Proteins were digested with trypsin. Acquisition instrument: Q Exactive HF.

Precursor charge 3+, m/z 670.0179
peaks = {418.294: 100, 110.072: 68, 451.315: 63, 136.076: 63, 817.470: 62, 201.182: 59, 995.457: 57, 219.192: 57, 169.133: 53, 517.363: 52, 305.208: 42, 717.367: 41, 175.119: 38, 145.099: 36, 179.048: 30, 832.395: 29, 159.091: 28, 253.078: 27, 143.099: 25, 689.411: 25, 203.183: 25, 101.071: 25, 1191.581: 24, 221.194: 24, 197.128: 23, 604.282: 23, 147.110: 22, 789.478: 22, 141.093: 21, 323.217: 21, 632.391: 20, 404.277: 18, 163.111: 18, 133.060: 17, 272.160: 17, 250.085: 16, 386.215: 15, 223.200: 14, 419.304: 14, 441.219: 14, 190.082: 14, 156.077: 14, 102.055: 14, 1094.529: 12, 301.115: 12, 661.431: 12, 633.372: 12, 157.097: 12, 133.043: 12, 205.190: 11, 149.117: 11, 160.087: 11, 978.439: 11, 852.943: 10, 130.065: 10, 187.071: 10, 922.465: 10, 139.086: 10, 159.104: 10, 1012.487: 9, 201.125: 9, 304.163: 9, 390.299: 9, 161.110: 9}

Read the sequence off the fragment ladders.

With a charge of 3+, the precursor at m/z 670.0179 amounts to 2007.032 Da as a neutral molecule.

Here is the y series, read from the C-terminus and starting from water plus a proton (19.018):
y1 175.119: +156.101 = R
y2 304.163: +129.044 = E
y3 441.219: +137.056 = H
y4 604.282: +163.063 = Y
y5 717.367: +113.085 = L/I
y6 832.395: +115.028 = D
y7 995.457: +163.062 = Y
y8 1094.529: +99.072 = V
y9 1191.581: +97.052 = P
Difference between MH+ and the last y ion: 816.46 = residues left unassigned

b series (read from the N-terminus; start 1.007, a proton):
b1 418.294: +417.287 = L/I with the terminal +304.21
b2 517.363: +99.069 = V
b3 632.391: +115.028 = a mass that would fit D
b4 689.411: +57.020 = G
b5 817.470: +128.059 = Q

Sequence with mass gaps: (itraq8)-LV<115.028>GQPVYDLYHER. Each L may be isoleucine.

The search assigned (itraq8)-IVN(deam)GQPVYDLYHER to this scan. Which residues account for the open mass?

Gap 115.028 -> N(deam) (115.027)
Its calculated mass is 2007.037 Da, and the precursor gives 2007.032.

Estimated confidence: confident
Assigned peaks:
m/z 101.071: imm. Q
m/z 102.055: imm. E
m/z 110.072: imm. H
m/z 136.076: imm. Y
m/z 169.133: internal PV-CO
m/z 175.119: y1
m/z 197.128: internal PV
m/z 301.115: internal N(deam)GQ
m/z 304.163: y2
m/z 390.299: a1
m/z 418.294: b1
m/z 441.219: y3
m/z 517.363: b2
m/z 604.282: y4
m/z 632.391: b3
m/z 689.411: b4
m/z 717.367: y5
m/z 789.478: a5
m/z 817.470: b5
m/z 832.395: y6
m/z 852.943: b12++
m/z 978.439: y7-NH3
m/z 995.457: y7
m/z 1094.529: y8
m/z 1191.581: y9